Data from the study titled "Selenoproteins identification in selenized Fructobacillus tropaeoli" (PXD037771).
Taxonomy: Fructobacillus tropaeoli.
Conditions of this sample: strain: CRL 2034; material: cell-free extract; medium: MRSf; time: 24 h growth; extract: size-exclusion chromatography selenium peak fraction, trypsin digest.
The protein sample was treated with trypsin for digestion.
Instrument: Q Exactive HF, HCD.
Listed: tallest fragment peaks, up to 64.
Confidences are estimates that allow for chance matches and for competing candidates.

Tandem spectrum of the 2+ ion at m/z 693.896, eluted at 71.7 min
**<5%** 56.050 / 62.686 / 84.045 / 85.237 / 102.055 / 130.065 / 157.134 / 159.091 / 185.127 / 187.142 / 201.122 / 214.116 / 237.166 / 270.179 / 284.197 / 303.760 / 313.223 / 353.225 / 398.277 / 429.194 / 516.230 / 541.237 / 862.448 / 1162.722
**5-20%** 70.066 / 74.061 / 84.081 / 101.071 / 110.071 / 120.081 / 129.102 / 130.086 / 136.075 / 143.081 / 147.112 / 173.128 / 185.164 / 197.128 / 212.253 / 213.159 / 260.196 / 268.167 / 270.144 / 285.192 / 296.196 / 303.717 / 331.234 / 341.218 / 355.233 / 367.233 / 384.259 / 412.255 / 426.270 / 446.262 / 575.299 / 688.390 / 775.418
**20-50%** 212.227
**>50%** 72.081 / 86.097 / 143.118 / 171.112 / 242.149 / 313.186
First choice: AVAAVLSSIEDALK
Estimated confidence: high
Mods: none | Molecular formula: C61H107N15O21 | Intensity explained: 75% | Bonds covered: 12 of 13 | Protein match: DNA-binding protein HU (FTRO_0011000, A0A3F3H072) | Position in protein: 25-38 | Organism: Fructobacillus tropaeoli
Identified fragments:
- imm. V, 72.081
- imm. E-H2O, 84.045
- imm. K-NH3, 84.081
- imm. L/I, 86.097
- imm. E, 102.055
- y1-H2O, 129.102
- y1-NH3, 130.086
- internal AA, 143.081
- a2, 143.118
- y1, 147.112
- internal AL-CO, 157.134
- b2, 171.112
- internal LS-CO, 173.128
- internal AL, 185.127
- internal VL-CO, 185.164
- internal LS, 201.122
- internal VL, 213.159
- b3, 242.149
- y2, 260.196
- internal AVL, 284.197
- a4, 285.192
- b4, 313.186
- y3-H2O, 313.223
- y3, 331.234
- internal VAAV, 341.218
- internal AAVL, 355.233
- a5, 384.259
- b5, 412.255
- internal IEDA, 429.194
- y4, 446.262
- y5, 575.299
- y6, 688.390
- y7, 775.418
- y8, 862.448